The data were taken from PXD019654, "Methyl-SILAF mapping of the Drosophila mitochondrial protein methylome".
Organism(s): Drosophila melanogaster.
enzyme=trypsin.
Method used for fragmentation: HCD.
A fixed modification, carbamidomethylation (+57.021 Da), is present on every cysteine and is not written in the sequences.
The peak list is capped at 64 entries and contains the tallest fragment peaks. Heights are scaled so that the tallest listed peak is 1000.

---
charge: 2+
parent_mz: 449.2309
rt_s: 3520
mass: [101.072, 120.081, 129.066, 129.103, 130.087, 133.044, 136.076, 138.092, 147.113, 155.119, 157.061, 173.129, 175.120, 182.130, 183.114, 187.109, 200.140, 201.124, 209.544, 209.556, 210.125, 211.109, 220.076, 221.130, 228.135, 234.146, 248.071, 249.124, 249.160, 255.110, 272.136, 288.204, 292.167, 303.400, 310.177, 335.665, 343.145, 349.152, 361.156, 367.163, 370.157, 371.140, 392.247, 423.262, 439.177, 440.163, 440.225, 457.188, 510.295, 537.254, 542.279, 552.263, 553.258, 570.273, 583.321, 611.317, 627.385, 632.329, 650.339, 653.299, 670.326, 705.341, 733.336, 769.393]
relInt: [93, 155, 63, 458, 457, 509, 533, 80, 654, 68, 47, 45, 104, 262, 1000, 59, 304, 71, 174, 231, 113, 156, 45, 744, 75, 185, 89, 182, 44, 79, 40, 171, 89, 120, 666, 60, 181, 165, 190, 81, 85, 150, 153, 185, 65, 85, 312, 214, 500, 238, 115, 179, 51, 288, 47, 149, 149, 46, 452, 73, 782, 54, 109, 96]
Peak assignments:
147.113  y_1 +K
310.177  y_2 +Y
423.262  y_3 +L
510.295  y_4 +S
670.326  y_5 +C
335.665  y_5^2
769.393  y_6 +V
228.135  b_2 +QV
129.103  y_1-H2O
130.087  y_1-NH3
292.167  y_2-H2O
653.299  y_5-NH3
210.125  b_2-H2O
211.109  b_2-NH3
370.157  b_3-H2O
371.140  b_3-NH3
457.188  b_4-H2O
570.273  b_5-H2O
733.336  b_6-H2O
101.072  a_1
200.140  a_2
440.225  precursor-H2O^2
173.129  internal-SL-CO
183.114  internal-SL-H2O
201.124  internal-SL
220.076  internal-CS-CO
248.071  internal-CS
343.145  internal-CSL-H2O
361.156  internal-CSL
133.044  immonium C(cam)
136.076  immonium Y
Matches: {"QVCSLYK": "99%"}
Molecular formula: C39H64N10O12S | Theoretical neutral mass: 896.4426 Da | Mass error: +5.2 ppm | Explained intensity: 64% | Bonds covered: 6 of 6 | From protein: NADH dehydrogenase [ubiquinone] 1 beta subcomplex subunit 9 (ND-B22, Q9VJZ4) | Protein's organism: Drosophila melanogaster | Measured neutral mass: 896.447 Da